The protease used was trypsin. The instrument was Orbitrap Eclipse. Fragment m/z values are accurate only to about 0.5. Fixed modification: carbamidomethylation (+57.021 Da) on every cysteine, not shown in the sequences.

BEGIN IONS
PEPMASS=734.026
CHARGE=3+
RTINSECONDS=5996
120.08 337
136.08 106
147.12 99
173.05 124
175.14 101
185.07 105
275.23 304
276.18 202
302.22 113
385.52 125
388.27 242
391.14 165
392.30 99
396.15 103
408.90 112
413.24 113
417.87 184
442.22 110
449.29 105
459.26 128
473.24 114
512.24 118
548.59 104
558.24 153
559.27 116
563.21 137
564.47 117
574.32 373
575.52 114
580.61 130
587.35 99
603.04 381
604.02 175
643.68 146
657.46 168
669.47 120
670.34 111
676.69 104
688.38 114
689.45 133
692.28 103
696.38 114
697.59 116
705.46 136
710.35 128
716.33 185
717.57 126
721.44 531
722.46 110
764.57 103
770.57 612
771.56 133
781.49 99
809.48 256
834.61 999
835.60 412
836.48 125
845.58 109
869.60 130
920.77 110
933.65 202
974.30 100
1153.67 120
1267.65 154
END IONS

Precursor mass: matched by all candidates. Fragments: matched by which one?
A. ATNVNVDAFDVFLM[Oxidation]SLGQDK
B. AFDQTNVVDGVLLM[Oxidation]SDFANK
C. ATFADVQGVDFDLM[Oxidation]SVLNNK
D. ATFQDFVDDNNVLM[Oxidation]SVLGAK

It is D, ATFQDFVDDNNVLM[Oxidation]SVLGAK.

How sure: 0.99
Ion assignments: F immonium at 120.08 | y1 at 147.12 | b2 at 173.05 | y3 at 275.23 | b3-H2O at 302.22 | y4 at 388.27 | y8^2 at 417.87 | b5 at 563.21 | y6 at 574.32 | b6-H2O at 692.28 | y13^2 at 696.38 | b6 at 710.35 | y7 at 721.44 | y7+i at 722.46 | a7 at 781.49 | b7 at 809.48 | y8 at 834.61 | y8+i at 835.60 | y9 at 933.65 | b10 at 1153.67 | b11 at 1267.65